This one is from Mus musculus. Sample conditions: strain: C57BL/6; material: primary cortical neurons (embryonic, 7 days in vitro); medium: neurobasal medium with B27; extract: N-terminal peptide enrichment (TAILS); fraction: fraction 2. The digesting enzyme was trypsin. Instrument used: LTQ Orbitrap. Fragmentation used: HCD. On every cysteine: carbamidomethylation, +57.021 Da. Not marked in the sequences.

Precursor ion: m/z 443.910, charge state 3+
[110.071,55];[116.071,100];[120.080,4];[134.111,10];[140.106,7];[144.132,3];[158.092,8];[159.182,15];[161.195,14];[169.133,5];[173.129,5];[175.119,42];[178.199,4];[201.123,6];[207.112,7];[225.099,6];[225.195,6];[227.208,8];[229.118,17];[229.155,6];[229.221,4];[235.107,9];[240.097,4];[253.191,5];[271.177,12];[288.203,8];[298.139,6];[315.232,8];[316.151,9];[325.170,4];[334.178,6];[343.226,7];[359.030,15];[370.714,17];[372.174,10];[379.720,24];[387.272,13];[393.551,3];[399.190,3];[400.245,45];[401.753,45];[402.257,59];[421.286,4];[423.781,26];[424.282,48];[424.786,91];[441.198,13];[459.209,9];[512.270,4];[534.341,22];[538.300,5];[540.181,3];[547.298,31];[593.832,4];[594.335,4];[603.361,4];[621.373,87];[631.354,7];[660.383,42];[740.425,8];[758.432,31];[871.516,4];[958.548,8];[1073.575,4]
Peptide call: [Dimethyl]-DLDSLHSFVLR, 0.90
Mods: dimethylation on the N-terminus
Calculated monoisotopic mass: 1328.7089 Da
Explained intensity: 51%
Backbone bonds with an ion: 10 of 10
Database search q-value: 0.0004
Protein: Thioredoxin domain-containing protein 5 (Txndc5, Q91W90)
Protein positions: 401-411
Observed mass: 1328.708 Da
Order not shown by the fragments: none
Interpreted peaks:
[110.071,55] immonium H;[116.071,100] a1;[120.080,4] immonium F;[134.111,10] n/a;[140.106,7] n/a;[144.132,3] n/a;[158.092,8] y1-NH3;[159.182,15] n/a;[161.195,14] n/a;[169.133,5] n/a;[173.129,5] int(SL-CO);[175.119,42] y1;[178.199,4] n/a;[201.123,6] int(SL);[207.112,7] int(SF-CO);[225.099,6] int(HS);[225.195,6] n/a;[227.208,8] n/a;[229.118,17] int(LD);[229.155,6] a2;[229.221,4] n/a;[235.107,9] int(SF);[240.097,4] n/a;[253.191,5] n/a;[271.177,12] y2-NH3;[288.203,8] y2;[298.139,6] int(LDS-H2O);[315.232,8] n/a;[316.151,9] int(LDS);[325.170,4] n/a;[334.178,6] int(SFV);[343.226,7] n/a;[359.030,15] n/a;[370.714,17] y6-H2O(2+);[372.174,10] b3;[379.720,24] y6(2+);[387.272,13] y3;[393.551,3] n/a;[399.190,3] n/a;[400.245,45] n/a;[401.753,45] n/a;[402.257,59] n/a;[421.286,4] n/a;[423.781,26] n/a;[424.282,48] n/a;[424.786,91] n/a;[441.198,13] b4-H2O;[459.209,9] b4;[512.270,4] n/a;[534.341,22] y4;[538.300,5] n/a;[540.181,3] n/a;[547.298,31] n/a;[593.832,4] y10(2+);[594.335,4] y10(2+) 13C;[603.361,4] y5-H2O;[621.373,87] y5;[631.354,7] n/a;[660.383,42] n/a;[740.425,8] y6-H2O;[758.432,31] y6;[871.516,4] y7;[958.548,8] y8;[1073.575,4] y9